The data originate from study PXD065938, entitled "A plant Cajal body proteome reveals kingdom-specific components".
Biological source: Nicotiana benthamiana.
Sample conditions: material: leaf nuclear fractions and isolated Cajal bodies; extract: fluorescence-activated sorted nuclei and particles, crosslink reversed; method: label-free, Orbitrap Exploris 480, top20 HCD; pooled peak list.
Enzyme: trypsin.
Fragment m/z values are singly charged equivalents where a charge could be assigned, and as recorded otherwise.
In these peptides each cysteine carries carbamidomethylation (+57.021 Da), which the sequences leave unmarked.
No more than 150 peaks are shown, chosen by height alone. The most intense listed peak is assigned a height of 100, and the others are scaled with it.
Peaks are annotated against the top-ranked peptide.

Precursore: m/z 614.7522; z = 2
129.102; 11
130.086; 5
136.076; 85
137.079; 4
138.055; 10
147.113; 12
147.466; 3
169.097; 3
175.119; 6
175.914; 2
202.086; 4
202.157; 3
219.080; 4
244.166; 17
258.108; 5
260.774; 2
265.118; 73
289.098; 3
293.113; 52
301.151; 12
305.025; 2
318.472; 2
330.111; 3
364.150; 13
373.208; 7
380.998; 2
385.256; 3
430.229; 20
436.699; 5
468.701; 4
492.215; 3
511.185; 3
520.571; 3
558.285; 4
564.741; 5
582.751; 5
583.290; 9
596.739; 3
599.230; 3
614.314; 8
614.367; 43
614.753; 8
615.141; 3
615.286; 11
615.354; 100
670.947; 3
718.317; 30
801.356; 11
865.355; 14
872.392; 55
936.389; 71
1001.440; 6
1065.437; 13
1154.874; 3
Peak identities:
129.102: y1-H2O
130.086: y1-NH3
136.076: Imm-Y
137.079: Imm-Y isotope
147.113: y1
219.080: int AM[Oxidation]
265.118: a2
289.098: int CQ
293.113: b2
364.150: b3
373.208: y3
430.229: y4
436.699: y8-CH4SO²⁺
468.701: y8²⁺
511.185: b4
558.285: y5
582.751: parent-CH4SO²⁺
614.753: parent²⁺
718.317: y6
801.356: y7-CH4SO
865.355: y7
872.392: y8-CH4SO
936.389: y8
1001.440: y9-CH4SO
1065.437: y9
Possible peptides:
* YEAM[Oxidation]CQGPEK: almost certain, 99%
Calculated mass: 1227.4900 Da | Bond coverage: 8 of 9 | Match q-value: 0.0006